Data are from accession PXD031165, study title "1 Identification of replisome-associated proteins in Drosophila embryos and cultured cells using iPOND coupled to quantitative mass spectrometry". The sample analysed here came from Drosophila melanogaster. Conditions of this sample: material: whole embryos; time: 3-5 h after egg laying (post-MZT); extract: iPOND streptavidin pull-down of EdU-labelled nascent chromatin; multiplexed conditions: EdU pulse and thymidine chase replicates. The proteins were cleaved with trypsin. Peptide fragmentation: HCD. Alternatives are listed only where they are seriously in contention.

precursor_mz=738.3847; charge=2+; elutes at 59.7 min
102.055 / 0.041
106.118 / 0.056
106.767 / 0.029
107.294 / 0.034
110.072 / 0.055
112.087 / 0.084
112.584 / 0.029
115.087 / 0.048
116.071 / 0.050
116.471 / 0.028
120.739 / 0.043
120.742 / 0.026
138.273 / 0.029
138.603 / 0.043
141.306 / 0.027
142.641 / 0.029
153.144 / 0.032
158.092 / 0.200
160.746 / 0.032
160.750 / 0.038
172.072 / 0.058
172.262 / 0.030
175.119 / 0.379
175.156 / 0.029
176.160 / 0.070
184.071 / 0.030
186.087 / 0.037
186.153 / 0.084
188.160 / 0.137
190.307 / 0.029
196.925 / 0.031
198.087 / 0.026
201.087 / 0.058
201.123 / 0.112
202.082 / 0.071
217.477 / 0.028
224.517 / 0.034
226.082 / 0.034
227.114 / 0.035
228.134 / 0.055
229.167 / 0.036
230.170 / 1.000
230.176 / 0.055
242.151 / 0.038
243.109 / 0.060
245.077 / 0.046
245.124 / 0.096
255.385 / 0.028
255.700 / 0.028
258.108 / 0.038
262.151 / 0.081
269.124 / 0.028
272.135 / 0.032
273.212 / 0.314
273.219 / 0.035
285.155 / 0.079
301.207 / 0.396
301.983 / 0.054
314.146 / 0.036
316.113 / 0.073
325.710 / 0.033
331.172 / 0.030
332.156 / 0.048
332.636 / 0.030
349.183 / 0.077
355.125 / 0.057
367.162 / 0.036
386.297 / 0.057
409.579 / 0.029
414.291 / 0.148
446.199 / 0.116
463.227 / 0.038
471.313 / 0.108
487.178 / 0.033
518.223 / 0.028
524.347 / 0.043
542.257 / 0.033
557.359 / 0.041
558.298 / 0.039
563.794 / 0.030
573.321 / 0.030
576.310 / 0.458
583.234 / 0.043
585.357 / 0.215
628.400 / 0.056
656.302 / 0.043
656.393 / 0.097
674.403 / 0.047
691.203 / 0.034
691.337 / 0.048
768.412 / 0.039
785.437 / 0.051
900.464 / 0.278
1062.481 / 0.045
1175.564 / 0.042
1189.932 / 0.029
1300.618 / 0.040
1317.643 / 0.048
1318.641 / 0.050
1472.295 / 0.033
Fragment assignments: 175.119 -> y1, 262.151 -> y2, 349.183 -> y3, 463.227 -> y4, 576.310 -> y5, 691.337 -> y6, 1062.481 -> y10, 1175.564 -> y11, 301.207 -> b1, 414.291 -> b2, 471.313 -> b3, 585.357 -> b4, 656.393 -> b5, 785.437 -> b6, 900.464 -> b7, 158.092 -> y1-NH3, 245.124 -> y2-NH3, 331.172 -> y3-H2O, 332.156 -> y3-NH3, 446.199 -> y4-NH3, 558.298 -> y5-H2O, 768.412 -> b6-NH3, 273.212 -> a1, 386.297 -> a2, 557.359 -> a4, 628.400 -> a5, 172.072 -> int. GN, 184.071 -> int. NS-H2O, 186.087 -> int. NA, 201.087 -> int. AE, 202.082 -> int. NS, 228.134 -> int. IN, 243.109 -> int. GNA, 245.077 -> int. ED, 285.155 -> int. LGN, 316.113 -> int. AED, 102.055 -> E immonium, 112.087 -> R-NH3 immonium, 230.170 -> tag ion
Best hit: (tmt)-ALGNAEDINSSR (prob. 0.99)
Modified residues: a TMT 6/10/11-plex tag on the N-terminus
Elemental formula: C57[13C]4H103N18[15N]O23
Calculated mass: 1474.7579 Da
Precursor error: -2.1 ppm
Matched intensity: 68%
Bond coverage: 11 of 11
Source protein: N(6)-adenosine-methyltransferase non-catalytic subunit METTL14 (Mettl14, Q9VLP7)
Residues: 34-45
Neutral mass: 1474.755 Da